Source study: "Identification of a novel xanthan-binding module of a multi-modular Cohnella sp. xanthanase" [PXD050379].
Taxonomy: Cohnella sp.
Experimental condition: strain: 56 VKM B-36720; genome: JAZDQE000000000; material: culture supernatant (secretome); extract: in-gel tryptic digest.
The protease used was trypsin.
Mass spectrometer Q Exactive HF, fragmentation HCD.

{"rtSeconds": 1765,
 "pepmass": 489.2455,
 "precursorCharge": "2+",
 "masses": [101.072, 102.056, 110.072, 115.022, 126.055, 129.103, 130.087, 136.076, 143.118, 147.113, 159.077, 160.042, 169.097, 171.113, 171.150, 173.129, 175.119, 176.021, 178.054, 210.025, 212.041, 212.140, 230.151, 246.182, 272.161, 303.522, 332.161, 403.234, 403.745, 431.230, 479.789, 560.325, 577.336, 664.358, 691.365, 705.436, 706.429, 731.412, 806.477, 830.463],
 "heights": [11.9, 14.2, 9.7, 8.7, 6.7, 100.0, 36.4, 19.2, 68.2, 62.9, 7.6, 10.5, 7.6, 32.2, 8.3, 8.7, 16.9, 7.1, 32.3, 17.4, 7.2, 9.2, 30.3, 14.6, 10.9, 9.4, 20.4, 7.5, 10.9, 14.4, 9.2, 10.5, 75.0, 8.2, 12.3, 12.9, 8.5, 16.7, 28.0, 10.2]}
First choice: GTQMQLSGR
Confidence in the match: high, 90%
Mods: none; Monoisotopic mass: 976.4760 Da; Matched intensity: 7%; Protein match: Flagellar motor switch protein FliG (fliG, A0ABT6TIW1); Measured neutral mass: 976.476 Da; Residues the ladder does not order: G1-T2, Q5-G8
Identified fragments: Imm-Q at 101.072 | b2 at 159.077 | y1 at 175.119 | y5 at 560.325 | y6 at 691.365